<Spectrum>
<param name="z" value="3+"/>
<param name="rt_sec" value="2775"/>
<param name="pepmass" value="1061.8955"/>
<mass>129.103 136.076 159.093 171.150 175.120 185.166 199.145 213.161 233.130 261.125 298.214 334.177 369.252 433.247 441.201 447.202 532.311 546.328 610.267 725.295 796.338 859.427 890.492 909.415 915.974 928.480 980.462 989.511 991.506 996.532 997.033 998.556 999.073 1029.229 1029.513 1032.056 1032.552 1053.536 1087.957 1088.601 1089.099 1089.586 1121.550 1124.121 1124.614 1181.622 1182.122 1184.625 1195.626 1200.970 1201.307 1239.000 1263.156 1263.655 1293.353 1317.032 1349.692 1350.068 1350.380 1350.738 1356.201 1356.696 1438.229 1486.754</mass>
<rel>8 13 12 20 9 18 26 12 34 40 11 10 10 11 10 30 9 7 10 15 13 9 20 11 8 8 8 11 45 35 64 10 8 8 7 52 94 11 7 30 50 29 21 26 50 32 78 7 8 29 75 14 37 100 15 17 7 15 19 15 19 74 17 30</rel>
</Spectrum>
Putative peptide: VLPYWYDAIAPDLMAGRDVLVAAHGNSLR, probability 0.90
Chemical formula: C145H223N39O40S
Mass error: +9.8 ppm
Bond coverage: 10 of 28
Measured neutral mass: 3182.665 Da
Labelled peaks: y1 at 175.120, y17^2 at 890.492, y19^2 at 996.532, y20^2 at 1032.056, y21^2 at 1088.601, y22^2 at 1124.121, y23^2 at 1181.622, y24^2 at 1263.156, y25^2 at 1356.201, b2 at 213.161, a2 at 185.166, internal PYW at 447.202, internal PYWY at 610.267, internal PYWYD at 725.295, internal PYWYDA at 796.338, Imm-Y at 136.076, Imm-W at 159.093, y19^2 iso1 at 997.033, y20^2 iso1 at 1032.552, y21^2 iso1 at 1089.099, y22^2 iso1 at 1124.614, y23^2 iso1 at 1182.122, y24^2 iso1 at 1263.655

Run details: Species listed for the study: Nitratidesulfovibrio vulgaris str. Hildenborough and Methanococcus maripaludis S2. Conditions of this sample: material: whole cells; medium: CCMA medium, anaerobic, 37 °C; time: stationary phase. Peptides were generated by digestion with trypsin. MS instrument: Orbitrap Exploris 480 | fragmentation: HCD.